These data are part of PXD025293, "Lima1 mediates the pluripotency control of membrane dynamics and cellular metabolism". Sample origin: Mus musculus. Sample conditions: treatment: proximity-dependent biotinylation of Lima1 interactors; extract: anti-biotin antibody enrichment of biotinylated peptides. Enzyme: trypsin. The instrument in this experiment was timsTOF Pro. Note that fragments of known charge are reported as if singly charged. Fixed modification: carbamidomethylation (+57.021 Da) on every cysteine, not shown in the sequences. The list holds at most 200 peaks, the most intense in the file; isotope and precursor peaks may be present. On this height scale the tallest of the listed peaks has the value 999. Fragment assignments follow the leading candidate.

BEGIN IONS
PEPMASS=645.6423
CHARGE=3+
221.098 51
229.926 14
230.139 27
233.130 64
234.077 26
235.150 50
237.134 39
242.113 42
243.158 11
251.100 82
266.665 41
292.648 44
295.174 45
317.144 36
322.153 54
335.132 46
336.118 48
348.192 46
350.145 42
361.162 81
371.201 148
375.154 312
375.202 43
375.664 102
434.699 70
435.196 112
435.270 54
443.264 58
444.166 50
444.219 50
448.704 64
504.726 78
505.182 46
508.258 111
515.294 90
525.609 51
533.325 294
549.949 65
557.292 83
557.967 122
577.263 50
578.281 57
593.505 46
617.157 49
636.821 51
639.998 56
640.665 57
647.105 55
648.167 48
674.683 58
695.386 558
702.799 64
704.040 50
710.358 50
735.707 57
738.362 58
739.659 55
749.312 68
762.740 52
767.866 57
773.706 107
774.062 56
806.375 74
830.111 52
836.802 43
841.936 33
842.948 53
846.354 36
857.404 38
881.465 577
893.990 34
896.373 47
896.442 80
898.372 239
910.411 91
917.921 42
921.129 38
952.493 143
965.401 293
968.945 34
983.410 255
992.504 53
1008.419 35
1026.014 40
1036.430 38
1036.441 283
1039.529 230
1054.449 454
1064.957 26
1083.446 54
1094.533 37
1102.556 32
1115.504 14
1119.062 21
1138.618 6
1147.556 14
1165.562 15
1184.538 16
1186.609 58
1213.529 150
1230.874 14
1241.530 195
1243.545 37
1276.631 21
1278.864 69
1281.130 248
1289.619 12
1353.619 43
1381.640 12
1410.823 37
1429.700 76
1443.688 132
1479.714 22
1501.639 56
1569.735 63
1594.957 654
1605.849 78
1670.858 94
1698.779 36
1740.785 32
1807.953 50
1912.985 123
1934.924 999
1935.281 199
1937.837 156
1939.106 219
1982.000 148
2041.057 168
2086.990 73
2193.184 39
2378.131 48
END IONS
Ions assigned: y3 +LFR = 435.27, y4++ +P = 266.67, y5 +Y = 695.39, y5++ = 348.19, y6 +W = 881.47, y7 +A = 952.49, y8 +S = 1039.53, y9 +F = 1186.61, y12++ +HCQ = 806.38, y13 +S = 1698.78, b2 +HV = 237.13, b6 = 749.31, b6++ = 375.15, b7 +F = 896.37, b8 +S = 983.41, b9 +A = 1054.45, y4-NH3 = 515.29, b8-H2O = 965.40, b9-H2O = 1036.44
Call: HVSHCQFSAWYPLFR
Confidence: 0.99
Elemental formula: C91H123N25O21S | Theoretical neutral mass: 1933.9046 Da | Precursor error: +0.2 ppm | Cleavages seen: 9 of 14 | Organism: Mus musculus | Observed mass: 1933.905 Da